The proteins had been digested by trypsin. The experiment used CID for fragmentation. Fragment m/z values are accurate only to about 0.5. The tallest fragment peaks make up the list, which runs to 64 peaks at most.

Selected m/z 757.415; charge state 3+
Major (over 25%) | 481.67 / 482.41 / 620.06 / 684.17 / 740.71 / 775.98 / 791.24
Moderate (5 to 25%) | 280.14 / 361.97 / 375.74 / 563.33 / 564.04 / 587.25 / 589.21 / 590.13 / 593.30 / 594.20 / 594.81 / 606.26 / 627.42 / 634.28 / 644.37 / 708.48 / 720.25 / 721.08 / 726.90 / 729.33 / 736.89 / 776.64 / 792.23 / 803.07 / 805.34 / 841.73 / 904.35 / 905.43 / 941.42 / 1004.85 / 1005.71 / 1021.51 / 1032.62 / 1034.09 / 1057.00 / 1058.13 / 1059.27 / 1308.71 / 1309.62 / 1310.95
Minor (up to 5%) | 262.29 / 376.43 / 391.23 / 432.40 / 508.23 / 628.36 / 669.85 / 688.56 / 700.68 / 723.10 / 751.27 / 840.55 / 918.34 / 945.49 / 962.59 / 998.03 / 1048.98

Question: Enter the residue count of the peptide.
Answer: 15 residues long.

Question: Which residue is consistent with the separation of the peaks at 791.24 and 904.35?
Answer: Between the peaks lies a gap of 113.11, matching leucine or isoleucine (L/I), for which the residue mass is 113.08.

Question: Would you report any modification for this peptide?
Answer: Yes, list a TMT 6/10/11-plex tag on the N-terminus and a TMT 6/10/11-plex tag on K1.

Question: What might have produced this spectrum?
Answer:
1) (+229.16)-K(+229.16)YPDYIQIAMPTESR | 0.99

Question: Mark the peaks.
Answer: 684.17 (b7^2), 481.67 (b4^2), 620.06 (b6^2), 740.71 (b8^2), 775.98 (b9^2), 791.24 (y7), 563.33 (b5^2), 589.21 (y5), 904.35 (y8), 1308.71 (y11), 720.25 (y6), 841.73 (b10^2), 792.23 (y7 13C), 590.13 (y5 13C), 375.74 (b2^2), 587.25 (b1), 962.59 (b4), 391.23 (y3), 945.49 (b4-17)

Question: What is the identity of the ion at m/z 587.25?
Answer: You are looking at b1 at m/z 587.25, which corresponds to the first residue (K), charge 1+.

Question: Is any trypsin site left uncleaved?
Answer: Cleavage did not occur after K1; the total is 1.

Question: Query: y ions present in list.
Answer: y3, y5, y6, y7, y8 and y11.

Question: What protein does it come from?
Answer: Phosphatidylcholine:ceramide cholinephosphotransferase 2 (SGMS2, Q8NHU3), residues 55 to 69.